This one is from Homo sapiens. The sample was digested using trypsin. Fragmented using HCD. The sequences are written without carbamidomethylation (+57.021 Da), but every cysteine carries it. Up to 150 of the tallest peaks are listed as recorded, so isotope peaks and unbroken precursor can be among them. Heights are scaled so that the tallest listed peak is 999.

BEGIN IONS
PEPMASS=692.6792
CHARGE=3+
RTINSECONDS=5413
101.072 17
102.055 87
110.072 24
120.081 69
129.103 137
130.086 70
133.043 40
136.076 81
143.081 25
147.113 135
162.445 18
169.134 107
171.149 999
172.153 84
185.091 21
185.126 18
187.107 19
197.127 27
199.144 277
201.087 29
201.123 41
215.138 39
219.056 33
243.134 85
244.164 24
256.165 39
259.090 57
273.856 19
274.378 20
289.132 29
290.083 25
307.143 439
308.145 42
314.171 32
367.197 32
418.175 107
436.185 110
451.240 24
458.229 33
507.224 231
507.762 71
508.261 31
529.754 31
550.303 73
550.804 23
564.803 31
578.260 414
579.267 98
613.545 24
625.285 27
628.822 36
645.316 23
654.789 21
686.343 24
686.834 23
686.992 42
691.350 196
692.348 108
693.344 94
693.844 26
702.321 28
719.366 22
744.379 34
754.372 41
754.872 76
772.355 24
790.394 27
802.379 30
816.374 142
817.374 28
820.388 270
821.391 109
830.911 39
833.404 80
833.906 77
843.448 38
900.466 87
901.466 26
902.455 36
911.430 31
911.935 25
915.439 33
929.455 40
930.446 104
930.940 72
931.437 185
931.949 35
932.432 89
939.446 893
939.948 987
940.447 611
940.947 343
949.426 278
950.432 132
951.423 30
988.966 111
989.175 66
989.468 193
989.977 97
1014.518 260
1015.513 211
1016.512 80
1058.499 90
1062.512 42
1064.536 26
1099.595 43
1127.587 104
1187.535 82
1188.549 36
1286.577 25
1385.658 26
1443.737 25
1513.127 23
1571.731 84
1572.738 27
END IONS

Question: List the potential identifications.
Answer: VVGCARTVGNIEELAAECK (0.99)

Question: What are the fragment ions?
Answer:
ion	m/z
immonium E	102.055
y1-H2O	129.103
y1-NH3	130.086
immonium C(cam)	133.043
internal-AA	143.081
y1	147.113
a2	171.149
a2 iso1	172.153
internal-LA	185.126
b2	199.144
internal-AE	201.087
internal-TV	201.123
internal-IE-CO	215.138
internal-IE	243.134
b3	256.165
internal-EE	259.090
y2-H2O	289.132
y2	307.143
y2 iso1	308.145
internal-ELA	314.171
y3-H2O	418.175
y3	436.185
y4	507.224
b10^2+	507.762
b10^2+ iso1	508.261
y5	578.260
y5 iso1	579.267
b12^2+	628.822
parent-NH3^3+	686.992
b7	744.379
y7-H2O	802.379
y7	820.388
y7 iso1	821.391
y15^2+	830.911
b8	843.448
b9	900.466
b9 iso1	901.466
y17-H2O^2+	930.446
y17-H2O^2+ iso1	930.940
y17^2+	939.446
y17^2+ iso1	939.948
y17^2+ iso2	940.447
y17^2+ iso3	940.947
y8	949.426
y8 iso1	950.432
y18^2+	988.966
y18^2+ iso1	989.468
y18^2+ iso2	989.977
b10	1014.518
b10 iso1	1015.513
b10 iso2	1016.512
y9	1062.512
a11	1099.595
b11	1127.587

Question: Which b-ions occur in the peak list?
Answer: b2, b3, b7, b8, b9, b10, b11 and b12.

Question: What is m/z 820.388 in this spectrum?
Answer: It is y7 at m/z 820.388: the last 7 residues (ELAAECK), charge 1+.

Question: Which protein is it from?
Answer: Dehydrogenase/reductase SDR family member 11 (DHRS11, Q6UWP2), residues 38 to 56.

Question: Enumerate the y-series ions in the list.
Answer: y1, y2, y3, y4, y5, y7, y8, y9, y15, y17 and y18.